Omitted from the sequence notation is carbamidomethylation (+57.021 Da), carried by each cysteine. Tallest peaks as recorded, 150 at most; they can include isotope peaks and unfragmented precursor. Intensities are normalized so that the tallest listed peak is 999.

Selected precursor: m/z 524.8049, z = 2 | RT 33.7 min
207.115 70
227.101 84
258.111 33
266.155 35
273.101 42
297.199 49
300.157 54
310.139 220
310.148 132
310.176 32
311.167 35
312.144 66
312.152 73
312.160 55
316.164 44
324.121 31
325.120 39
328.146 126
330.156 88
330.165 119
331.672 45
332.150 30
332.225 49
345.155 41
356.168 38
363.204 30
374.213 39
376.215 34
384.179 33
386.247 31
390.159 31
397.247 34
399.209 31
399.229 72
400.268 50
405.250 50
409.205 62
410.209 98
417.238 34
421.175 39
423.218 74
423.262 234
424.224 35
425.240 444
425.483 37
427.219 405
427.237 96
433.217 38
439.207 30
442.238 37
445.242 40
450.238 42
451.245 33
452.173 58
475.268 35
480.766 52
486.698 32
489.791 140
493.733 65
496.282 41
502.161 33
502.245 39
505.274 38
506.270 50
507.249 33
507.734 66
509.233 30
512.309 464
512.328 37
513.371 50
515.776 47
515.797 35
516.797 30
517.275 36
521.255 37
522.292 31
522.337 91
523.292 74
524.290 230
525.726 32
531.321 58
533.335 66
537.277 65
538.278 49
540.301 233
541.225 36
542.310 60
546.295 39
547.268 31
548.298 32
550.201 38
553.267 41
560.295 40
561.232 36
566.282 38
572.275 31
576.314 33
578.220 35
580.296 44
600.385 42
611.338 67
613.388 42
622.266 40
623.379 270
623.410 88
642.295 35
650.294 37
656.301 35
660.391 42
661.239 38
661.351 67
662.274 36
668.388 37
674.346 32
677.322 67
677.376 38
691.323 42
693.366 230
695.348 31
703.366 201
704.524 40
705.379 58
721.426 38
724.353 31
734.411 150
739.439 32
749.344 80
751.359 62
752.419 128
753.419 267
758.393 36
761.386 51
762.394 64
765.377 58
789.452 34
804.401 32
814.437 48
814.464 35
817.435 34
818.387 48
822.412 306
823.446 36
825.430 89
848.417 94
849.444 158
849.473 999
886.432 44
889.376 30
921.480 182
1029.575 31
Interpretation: AKPETVLYK
Match confidence: secure
Elemental formula: C49H81N11O14 | Error: -1.1 ppm | Matched intensity: 30% | Bonds covered: 5 of 8 | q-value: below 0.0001 | From protein: Probable translation initiation factor, mitochondrial (SPBC18E5.13, Q76PC7) | Taxon: Schizosaccharomyces pombe | Order not fixed by the main ion series: A1-K2, T5-V6, Y8-K9
Annotated peaks: [(310.176, "y2"), (423.262, "y3"), (623.379, "y5"), (752.419, "y6"), (849.473, "y7"), (425.240, "y7++"), (739.439, "b7"), (405.250, "y3-H2O"), (734.411, "y6-H2O"), (409.205, "b4-NH3"), (721.426, "b7-H2O"), (515.797, "precursor-H2O++"), (330.165, "int ETV"), (427.219, "int PETV"), (540.301, "int PETVL"), (703.366, "int PETVLY")]

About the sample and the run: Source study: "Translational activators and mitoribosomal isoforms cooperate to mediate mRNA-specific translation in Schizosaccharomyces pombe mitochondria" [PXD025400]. Organism of origin: Schizosaccharomyces pombe 927. Recorded for this sample: material: mitochondria; extract: anti-cMyc immunoprecipitate. The proteins were cleaved with trypsin. Spectra were acquired on timsTOF Pro.